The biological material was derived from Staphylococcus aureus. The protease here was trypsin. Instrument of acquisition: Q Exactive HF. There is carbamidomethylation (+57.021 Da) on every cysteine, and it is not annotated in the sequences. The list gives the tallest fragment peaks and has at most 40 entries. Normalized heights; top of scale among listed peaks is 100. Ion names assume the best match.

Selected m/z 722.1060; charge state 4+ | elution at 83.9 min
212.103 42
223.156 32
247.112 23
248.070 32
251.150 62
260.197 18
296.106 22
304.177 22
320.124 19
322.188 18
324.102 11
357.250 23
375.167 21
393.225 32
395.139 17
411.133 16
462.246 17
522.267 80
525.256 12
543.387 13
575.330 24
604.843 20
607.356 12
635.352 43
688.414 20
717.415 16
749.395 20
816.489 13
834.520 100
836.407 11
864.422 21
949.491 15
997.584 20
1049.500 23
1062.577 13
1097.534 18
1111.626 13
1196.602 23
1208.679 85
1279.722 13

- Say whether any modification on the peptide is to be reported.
  No reportable modification.

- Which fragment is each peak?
  260.197 = y2+ | 543.387 = y5+ | 834.520 = y8+ | 997.584 = y9+ | 1111.626 = y10+ | 1208.679 = y11+ | 604.843 = y11++ | 1279.722 = y12+ | 251.150 = b2+ | 322.188 = b3+ | 393.225 = b4+ | 522.267 = b5+ | 635.352 = b6+ | 749.395 = b7+ | 864.422 = b8+ | 1049.500 = b10+ | 525.256 = b10++ | 304.177 = b3-H2O+ | 223.156 = a2+ | 607.356 = a6+ | 212.103 = PN internal | 248.070 = SC internal | 296.106 = CY-CO internal | 324.102 = CY internal | 375.167 = PNY internal | 395.139 = FSC internal | 411.133 = SCY internal | 462.246 = PGHGL internal | 575.330 = PGHGLL internal

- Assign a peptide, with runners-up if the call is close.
  HLAAELNDQGFSCYAPNYPGHGLLLK (very high)

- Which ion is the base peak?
  Ion y8+ is the peak at m/z 834.520: the last 8 residues (PGHGLLLK), charge 1+.

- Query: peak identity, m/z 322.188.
  At m/z 322.188: b3+, corresponding to the first 3 residues (HLA), charge 1+.

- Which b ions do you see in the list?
  b2, b3, b4, b5, b6, b7, b8 and b10.